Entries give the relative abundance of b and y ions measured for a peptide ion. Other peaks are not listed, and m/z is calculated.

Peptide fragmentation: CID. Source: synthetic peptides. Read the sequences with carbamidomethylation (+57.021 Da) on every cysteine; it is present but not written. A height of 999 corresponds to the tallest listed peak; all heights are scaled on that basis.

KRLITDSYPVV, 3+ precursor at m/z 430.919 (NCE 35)
143.105, 1 [b2(2+)];
217.155, 8 [y2];
256.189, 1 [b4(2+)];
285.203, 2 [b2];
314.207, 20 [y3];
364.227, 5 [b6(2+)];
398.287, 7 [b3];
407.743, 14 [b7(2+)];
477.271, 1 [y4];
489.274, 178 [b8(2+)];
511.371, 1 [b4];
564.303, 2 [y5];
581.827, 9 [y10(2+)];
587.335, 999 [b10(2+)];
612.419, 2 [b5];
679.330, 1 [y6];
727.446, 5 [b6];
780.377, 1 [y7];
814.478, 1 [b7];
977.541, 1 [b8];
1074.594, 1 [b9]

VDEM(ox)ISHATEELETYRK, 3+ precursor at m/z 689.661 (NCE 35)
215.103, 97 [b2];
284.166, 107 [y4(2+)];
303.214, 73 [y2];
344.145, 115 [b3];
405.229, 163 [y6(2+)];
450.200, 26 [b8(2+)];
466.277, 151 [y3];
469.751, 133 [y7(2+)];
491.181, 140 [b4];
534.272, 125 [y8(2+)];
565.245, 129 [b10(2+)];
567.325, 492 [y4];
584.796, 170 [y9(2+)];
604.265, 215 [b5];
620.314, 224 [y10(2+)];
629.766, 281 [b11(2+)];
686.308, 6 [b12(2+)];
696.367, 274 [y5];
732.360, 999 [y12(2+)];
750.830, 113 [b13(2+)];
788.902, 619 [y13(2+)];
801.354, 152 [b14(2+)];
809.452, 189 [y6];
828.356, 105 [b7];
862.420, 421 [y14(2+)];
899.393, 60 [b8];
926.941, 587 [y15(2+)];
938.494, 187 [y7];
960.936, 175 [b16(2+)];
984.454, 424 [y16(2+)];
1000.440, 110 [b9];
1067.537, 39 [y8];
1129.483, 78 [b10];
1168.584, 47 [y9];
1239.622, 21 [y10];
1258.526, 188 [b11];
1371.610, 11 [b12];
1463.713, 2 [y12];
1764.763, 3 [b15]

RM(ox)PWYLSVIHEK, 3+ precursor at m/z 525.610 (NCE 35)
147.113, 1 [y1];
201.102, 24 [b3(2+)];
207.111, 5 [y3(2+)];
263.653, 16 [y4(2+)];
276.155, 80 [y2];
294.142, 127 [b4(2+)];
304.144, 49 [b2];
313.187, 34 [y5(2+)];
356.703, 193 [y6(2+)];
375.673, 155 [b5(2+)];
401.197, 17 [b3];
413.214, 412 [y3];
413.245, 412 [y7(2+)];
432.215, 194 [b6(2+)];
475.731, 153 [b7(2+)];
494.777, 39 [y8(2+)];
526.298, 2 [y4];
581.807, 35 [b9(2+)];
587.276, 197 [b4];
625.367, 267 [y5];
636.343, 27 [y10(2+)];
650.337, 156 [b10(2+)];
709.860, 15 [y11(2+)];
712.399, 999 [y6];
714.858, 132 [b11(2+)];
750.339, 681 [b5];
825.483, 270 [y7];
863.423, 120 [b6];
950.455, 49 [b7];
988.546, 34 [y8];
1049.524, 34 [b8];
1162.608, 13 [b9];
1174.625, 1 [y9];
1271.678, 1 [y10]